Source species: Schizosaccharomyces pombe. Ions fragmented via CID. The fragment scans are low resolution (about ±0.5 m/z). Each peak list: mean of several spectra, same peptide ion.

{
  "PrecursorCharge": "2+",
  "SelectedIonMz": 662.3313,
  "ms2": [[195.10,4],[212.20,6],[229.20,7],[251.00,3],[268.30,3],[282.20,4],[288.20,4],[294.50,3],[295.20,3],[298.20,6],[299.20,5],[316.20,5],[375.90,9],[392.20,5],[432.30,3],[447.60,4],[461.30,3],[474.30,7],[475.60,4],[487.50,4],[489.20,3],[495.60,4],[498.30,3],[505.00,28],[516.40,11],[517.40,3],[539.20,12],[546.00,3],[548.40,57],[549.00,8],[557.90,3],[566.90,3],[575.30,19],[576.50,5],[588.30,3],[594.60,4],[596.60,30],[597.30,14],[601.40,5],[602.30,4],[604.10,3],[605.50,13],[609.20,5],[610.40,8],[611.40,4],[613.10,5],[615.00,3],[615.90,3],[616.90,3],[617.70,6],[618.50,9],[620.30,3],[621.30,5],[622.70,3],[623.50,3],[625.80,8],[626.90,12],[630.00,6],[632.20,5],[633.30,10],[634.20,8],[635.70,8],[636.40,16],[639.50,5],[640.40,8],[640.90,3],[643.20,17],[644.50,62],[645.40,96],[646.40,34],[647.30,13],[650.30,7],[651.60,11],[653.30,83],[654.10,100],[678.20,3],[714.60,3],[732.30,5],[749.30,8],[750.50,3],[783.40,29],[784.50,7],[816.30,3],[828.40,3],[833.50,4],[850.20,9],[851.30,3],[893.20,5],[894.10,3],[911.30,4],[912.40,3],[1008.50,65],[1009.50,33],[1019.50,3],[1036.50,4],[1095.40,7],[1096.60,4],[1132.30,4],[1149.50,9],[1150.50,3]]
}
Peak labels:
mz,ion
474.30,y3
575.30,y4
783.40,y6
1008.50,y8
505.00,y8++
548.40,y9++
605.50,y10++
229.20,b2
316.20,b3
678.20,b6
749.30,b7
1036.50,b9
1149.50,b10
732.30,b7-NH3
1019.50,b9-NH3
650.30,a6
653.30,prec-H2O++
654.10,prec-NH3++
784.50,y6 isotope
1009.50,y8 isotope
1150.50,b10 isotope
Suggested sequence: NNSPQHATWLR 0.99
Matched intensity: 44%; Cleavages seen: 9 of 10